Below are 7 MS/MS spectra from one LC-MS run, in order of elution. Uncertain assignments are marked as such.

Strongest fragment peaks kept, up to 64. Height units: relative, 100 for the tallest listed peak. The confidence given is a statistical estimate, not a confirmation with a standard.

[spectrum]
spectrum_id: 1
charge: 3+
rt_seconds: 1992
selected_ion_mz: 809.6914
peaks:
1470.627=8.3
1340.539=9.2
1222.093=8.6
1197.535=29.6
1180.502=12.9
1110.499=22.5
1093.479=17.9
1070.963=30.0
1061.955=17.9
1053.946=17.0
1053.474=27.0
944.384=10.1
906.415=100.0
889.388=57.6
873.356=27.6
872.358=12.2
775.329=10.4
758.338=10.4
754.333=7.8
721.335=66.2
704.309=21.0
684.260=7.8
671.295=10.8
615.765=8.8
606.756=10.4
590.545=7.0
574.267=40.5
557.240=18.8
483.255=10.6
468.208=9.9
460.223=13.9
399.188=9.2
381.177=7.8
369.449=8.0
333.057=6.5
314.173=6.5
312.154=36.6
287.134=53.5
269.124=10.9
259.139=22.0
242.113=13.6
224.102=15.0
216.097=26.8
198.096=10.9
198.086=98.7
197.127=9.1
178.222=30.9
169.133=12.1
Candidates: {"GSAAPVDSSANSDASGFGQFNRGNN": "90%"}
Fragment annotation: y4 (460.223), y5 (574.267), y6 (721.335), y8 (906.415), y9 (1053.474), y10 (1110.499), y11 (1197.535), y14 (1470.627), y21(2+) (1070.963), b3 (216.097), b4 (287.134), b6 (483.255), y5-17 (557.240), y6-17 (704.309), y8-17 (889.388), y10-17 (1093.479), y11-17 (1180.502), y21-18(2+) (1061.955), b3-18 (198.086), b4-18 (269.124), b9-18 (754.333), b22-17(2+) (1053.946), a4 (259.139), int PV-28 (169.133), int PV (197.127), int PVD (312.154), int PVDS (399.188)

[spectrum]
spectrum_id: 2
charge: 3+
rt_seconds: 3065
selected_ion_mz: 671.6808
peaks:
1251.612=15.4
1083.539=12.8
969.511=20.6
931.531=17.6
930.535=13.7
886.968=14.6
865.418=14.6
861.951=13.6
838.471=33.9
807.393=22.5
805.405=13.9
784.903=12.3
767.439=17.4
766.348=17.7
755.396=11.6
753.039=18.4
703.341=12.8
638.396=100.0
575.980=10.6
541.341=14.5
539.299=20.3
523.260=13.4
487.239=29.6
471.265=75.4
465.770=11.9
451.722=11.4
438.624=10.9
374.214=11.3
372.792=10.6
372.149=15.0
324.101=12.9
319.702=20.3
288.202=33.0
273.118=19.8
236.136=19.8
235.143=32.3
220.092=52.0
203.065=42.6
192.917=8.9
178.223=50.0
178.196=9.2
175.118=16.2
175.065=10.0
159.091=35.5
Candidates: {"TAC[Carbamidomethyl]LTGVAQAAMAEPGLPVR": "90%"}
Fragment annotation: y1 (175.118), y5 (541.341), y6 (638.396), y6(2+) (319.702), y7 (767.439), y8 (838.471), y9 (969.511), b7 (703.341)

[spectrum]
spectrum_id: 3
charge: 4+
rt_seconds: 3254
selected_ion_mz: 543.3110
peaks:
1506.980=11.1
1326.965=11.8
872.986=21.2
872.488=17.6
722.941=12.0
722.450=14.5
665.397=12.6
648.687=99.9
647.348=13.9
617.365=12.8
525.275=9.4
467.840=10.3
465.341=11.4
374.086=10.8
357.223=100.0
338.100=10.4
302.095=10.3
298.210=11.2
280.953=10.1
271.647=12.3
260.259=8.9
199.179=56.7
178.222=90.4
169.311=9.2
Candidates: {"LIAEDGELKLFLDPSRVVR": "90%"}
Fragment annotation: y6(2+) (357.223), y11(2+) (665.397), y15(2+) (872.488), y17(3+) (648.687), b3 (298.210), a2 (199.179), int EDG (302.095), y15(2+)+i (872.986)

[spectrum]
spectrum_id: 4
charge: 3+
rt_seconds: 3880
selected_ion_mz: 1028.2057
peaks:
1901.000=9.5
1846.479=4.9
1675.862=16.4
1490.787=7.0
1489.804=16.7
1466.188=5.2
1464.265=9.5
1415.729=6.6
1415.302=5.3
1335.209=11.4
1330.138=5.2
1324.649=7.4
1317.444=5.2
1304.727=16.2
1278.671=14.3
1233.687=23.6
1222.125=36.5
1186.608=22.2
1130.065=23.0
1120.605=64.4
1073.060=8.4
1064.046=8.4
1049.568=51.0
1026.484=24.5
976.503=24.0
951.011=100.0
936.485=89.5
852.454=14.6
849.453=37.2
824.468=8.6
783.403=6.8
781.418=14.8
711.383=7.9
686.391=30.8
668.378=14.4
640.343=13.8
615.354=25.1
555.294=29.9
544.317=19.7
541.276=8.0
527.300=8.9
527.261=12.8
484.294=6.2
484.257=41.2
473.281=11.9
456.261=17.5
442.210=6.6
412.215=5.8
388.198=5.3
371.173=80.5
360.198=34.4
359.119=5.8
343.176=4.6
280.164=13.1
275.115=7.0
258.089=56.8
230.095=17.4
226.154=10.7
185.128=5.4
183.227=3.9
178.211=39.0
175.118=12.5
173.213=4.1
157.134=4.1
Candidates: {"GVPC[Carbamidomethyl]LIAIDQDPKGEGQALALSYAAAIGGAR": "99%"}
Fragment annotation: y1 (175.118), y4 (360.198), y5 (473.281), y6 (544.317), y7 (615.354), y8 (686.391), y9 (849.453), y10 (936.485), y11 (1049.568), y12 (1120.605), y13 (1233.687), y14 (1304.727), y16 (1489.804), y18 (1675.862), y20 (1901.000), y20(2+) (951.011), y23(2+) (1130.065), y24(2+) (1186.608), y25(2+) (1222.125), y26(2+) (1278.671), y27(2+) (1335.209), b5 (527.261), b6 (640.343), b7 (711.383), b8 (824.468), y22-17(2+) (1064.046), a3 (226.154), int IA-28 (157.134), int IA (185.128), int PC[Carbamidomethyl]-28 (230.095), int PC[Carbamidomethyl] (258.089), int DQD (359.119), int PC[Carbamidomethyl]L (371.173), int PKGE (412.215), int PC[Carbamidomethyl]LI (484.257), int PC[Carbamidomethyl]LIA (555.294), int PC[Carbamidomethyl]LIAI (668.378)

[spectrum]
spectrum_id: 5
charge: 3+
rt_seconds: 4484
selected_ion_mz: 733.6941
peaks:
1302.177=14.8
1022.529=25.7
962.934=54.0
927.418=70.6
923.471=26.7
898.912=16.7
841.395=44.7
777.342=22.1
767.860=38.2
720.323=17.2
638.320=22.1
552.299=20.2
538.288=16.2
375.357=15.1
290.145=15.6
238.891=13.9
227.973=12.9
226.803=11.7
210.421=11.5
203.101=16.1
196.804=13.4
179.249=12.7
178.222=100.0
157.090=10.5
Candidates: {"TTFADVAGVDEAVEELYEIK": "60%"}
Fragment annotation: y4 (552.299), y7 (923.471), y8 (1022.529), b2 (203.101), y9-18(2+) (538.288)

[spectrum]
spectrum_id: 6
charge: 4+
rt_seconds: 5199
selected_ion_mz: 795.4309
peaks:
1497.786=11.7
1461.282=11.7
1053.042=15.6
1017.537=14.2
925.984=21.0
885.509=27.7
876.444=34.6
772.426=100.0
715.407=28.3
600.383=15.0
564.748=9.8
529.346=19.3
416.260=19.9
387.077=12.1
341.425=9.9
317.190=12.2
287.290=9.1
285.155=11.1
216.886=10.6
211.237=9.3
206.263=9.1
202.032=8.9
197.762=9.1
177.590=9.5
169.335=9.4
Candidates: {"ATPALNAVLDSLTDQRGAEVLSALGDALVAAR": "60%"}
Fragment annotation: y3 (317.190), y4 (416.260), y5 (529.346), y6 (600.383), y7 (715.407), y8 (772.426), y9 (885.509), int NAV (285.155)

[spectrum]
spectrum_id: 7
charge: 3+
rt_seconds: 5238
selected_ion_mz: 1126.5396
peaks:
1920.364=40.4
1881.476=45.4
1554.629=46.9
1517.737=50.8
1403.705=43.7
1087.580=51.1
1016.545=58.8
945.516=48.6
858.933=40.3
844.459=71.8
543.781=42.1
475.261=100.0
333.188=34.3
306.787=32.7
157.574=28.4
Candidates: {"ITDESAPAGQGFLATLC[Carbamidomethyl]QDWEAATAQAVAAGTR": "60%"}
Fragment annotation: y3 (333.188), y5 (475.261), y9 (844.459), y10 (945.516), y11 (1016.545), y12 (1087.580), y15 (1517.737)

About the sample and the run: The sample was taken from Mycolicibacterium smegmatis. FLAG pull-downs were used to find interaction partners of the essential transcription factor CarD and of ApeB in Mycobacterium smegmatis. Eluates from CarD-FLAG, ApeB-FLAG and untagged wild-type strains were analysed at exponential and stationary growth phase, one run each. The sample: material: cells; genotype: ApeB-FLAG; treatment: anhydrotetracycline induction; dose: 10 ng/mL anhydrotetracycline; time: stationary phase (24 h); medium: Middlebrook 7H9 with 0.2% glycerol and 0.05% Tween 80; extract: anti-FLAG immunoprecipitation eluate. Enzyme used for proteolysis: trypsin. Fragmentation by HCD; spectra measured on Orbitrap Fusion Lumos.